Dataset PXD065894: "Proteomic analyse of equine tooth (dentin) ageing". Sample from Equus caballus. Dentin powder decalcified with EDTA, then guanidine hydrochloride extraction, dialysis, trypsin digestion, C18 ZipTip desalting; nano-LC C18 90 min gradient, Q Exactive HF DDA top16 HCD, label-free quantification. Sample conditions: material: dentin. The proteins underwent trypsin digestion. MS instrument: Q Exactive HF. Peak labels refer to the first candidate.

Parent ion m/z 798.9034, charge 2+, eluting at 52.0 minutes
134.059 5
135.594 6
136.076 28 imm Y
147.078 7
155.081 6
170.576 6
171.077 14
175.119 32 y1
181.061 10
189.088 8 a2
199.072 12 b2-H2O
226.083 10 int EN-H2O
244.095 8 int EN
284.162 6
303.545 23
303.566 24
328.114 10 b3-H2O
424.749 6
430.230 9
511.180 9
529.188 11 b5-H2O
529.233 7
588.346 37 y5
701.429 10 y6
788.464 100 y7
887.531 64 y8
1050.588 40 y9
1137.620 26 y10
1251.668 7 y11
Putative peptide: ESENSYVSLTAQLR, very strong, 99%
Modifications: none; Monoisotopic mass: 1595.7791 Da; Error: +8.2 ppm; Share of listed intensity explained: 74%; Backbone bonds with an ion: 8 of 13; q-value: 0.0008; Protein match: Pentraxin family member (CRP, F6PZG1); Protein positions: 33-46; Protein's organism: Equus caballus; Neutral mass: 1595.792 Da; Order not fixed by the main ion series: E1-E3, T10-L13